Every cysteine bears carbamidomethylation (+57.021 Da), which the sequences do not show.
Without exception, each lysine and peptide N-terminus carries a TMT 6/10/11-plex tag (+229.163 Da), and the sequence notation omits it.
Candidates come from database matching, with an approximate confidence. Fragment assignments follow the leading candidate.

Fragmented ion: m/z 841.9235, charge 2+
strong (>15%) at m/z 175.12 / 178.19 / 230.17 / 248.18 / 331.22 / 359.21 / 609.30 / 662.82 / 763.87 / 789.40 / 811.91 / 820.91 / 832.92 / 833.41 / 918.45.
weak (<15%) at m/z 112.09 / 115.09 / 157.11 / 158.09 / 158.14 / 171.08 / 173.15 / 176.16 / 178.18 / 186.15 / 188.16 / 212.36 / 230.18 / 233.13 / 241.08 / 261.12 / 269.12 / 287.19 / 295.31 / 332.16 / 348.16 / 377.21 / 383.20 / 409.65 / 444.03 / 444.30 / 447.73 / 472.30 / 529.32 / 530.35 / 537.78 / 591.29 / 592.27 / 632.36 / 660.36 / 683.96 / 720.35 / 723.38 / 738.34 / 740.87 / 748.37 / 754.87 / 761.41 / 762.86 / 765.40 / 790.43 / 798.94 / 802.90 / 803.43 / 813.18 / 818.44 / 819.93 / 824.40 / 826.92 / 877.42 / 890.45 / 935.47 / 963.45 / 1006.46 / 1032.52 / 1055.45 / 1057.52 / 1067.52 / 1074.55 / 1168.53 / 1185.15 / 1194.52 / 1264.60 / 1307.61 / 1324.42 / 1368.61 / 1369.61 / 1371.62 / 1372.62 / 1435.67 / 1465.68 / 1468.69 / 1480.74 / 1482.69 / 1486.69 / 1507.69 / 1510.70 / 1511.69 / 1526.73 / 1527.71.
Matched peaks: [(175.12, "y1+ +R"), (609.30, "y5+"), (765.40, "y6+ +R"), (383.20, "y6++"), (447.73, "y7++ +E"), (662.82, "y11++"), (359.21, "b1+ +E"), (472.30, "b2+ +L"), (529.32, "b3+ +G"), (660.36, "b4+ +M"), (789.40, "b5+ +E"), (918.45, "b6+ +E"), (1074.55, "b7+ +R"), (537.78, "b7++"), (754.87, "b11++"), (157.11, "y1-H2O+"), (158.09, "y1-NH3+"), (332.16, "y3-NH3+"), (591.29, "y5-H2O+"), (592.27, "y5-NH3+"), (748.37, "y6-NH3+"), (877.42, "y7-NH3+"), (1006.46, "y8-NH3+"), (1194.52, "y10-NH3+"), (1307.61, "y11-NH3+"), (1057.52, "b7-NH3+"), (331.22, "a1+"), (444.30, "a2+"), (632.36, "a4+"), (761.41, "a5+"), (890.45, "a6+"), (832.92, "parent-H2O++"), (833.41, "parent-NH3++"), (233.13, "int. PY-CO"), (261.12, "int. PY"), (348.16, "int. PYS"), (112.09, "immonium R-NH3"), (230.17, "intact tag")]
Top hit: ELGMEERPYSSR
Reliability: 99%
PTMs: only the fixed ones
Formula: C68[13C]4H116N19[15N]O24S
Calculated mass: 1681.8297 Da
Error: +1.7 ppm
Intensity explained: 51%
Bond coverage: 8 of 11
Species: Homo sapiens
Observed mass: 1681.832 Da

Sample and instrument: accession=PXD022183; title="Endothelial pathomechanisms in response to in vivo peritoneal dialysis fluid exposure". Source species: Homo sapiens. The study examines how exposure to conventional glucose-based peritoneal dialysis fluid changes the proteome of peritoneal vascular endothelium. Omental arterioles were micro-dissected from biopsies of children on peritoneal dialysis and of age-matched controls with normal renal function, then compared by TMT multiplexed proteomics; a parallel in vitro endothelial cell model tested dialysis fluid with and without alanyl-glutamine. Digestion of the proteins employed trypsin. Fragmentation was carried out by HCD, with Q Exactive as the instrument.